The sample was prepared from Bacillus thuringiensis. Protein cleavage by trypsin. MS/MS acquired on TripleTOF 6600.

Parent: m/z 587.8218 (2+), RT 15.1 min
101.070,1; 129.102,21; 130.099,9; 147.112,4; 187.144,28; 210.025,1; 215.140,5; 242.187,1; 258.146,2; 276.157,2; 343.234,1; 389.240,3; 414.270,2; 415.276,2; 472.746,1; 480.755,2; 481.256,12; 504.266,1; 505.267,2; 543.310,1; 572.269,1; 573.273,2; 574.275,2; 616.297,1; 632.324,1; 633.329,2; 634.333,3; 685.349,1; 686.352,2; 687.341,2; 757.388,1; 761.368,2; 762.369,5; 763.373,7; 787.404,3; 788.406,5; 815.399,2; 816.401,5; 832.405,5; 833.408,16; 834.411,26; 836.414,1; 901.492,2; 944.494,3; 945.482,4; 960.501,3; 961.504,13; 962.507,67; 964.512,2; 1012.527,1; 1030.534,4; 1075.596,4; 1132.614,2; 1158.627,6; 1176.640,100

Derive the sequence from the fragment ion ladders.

The precursor at m/z 587.8218, charge 2+, has a neutral mass of 1173.629 Da.

Reading the y ions from the C-terminus, with water plus a proton (19.018) as the start:
y1 147.112: +128.094 = K
y2 276.157: +129.045 = E
y3 389.240: +113.083 = L/I
y4 504.266: +115.026 = D
y5 632.324: +128.058 = Q
y6 761.368: +129.044 = E
y7 832.405: +71.037 = A
y8 960.501: +128.096 = K
Last y ion to MH+: 214.14 = a gap consistent with L/I + T

For the b series, read from the N-terminus and start from a proton (1.007):
b2 215.140: +214.133 = a gap consistent with L/I + T
b3 343.234: +128.094 = K
b4 414.270: +71.036 = A
b5 543.310: +129.040 = E

From these steps alone: <gap 214.133>KAEQDLEK. L = Leu or Ile.

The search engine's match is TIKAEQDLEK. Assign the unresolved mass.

- TI: calculated 214.132, observed 214.133
Calculated mass 1173.624 Da; observed 1173.629 Da.

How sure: 0.99
Annotated peaks: 101.07 [Imm-Q], 129.10 [y1-H2O], 147.11 [y1], 187.14 [a2], 215.14 [b2], 258.15 [y2-H2O], 276.16 [y2], 343.23 [b3], 389.24 [y3], 414.27 [b4], 480.76 [y8++], 504.27 [y4], 543.31 [b5], 632.32 [y5], 761.37 [y6], 832.41 [y7], 960.50 [y8]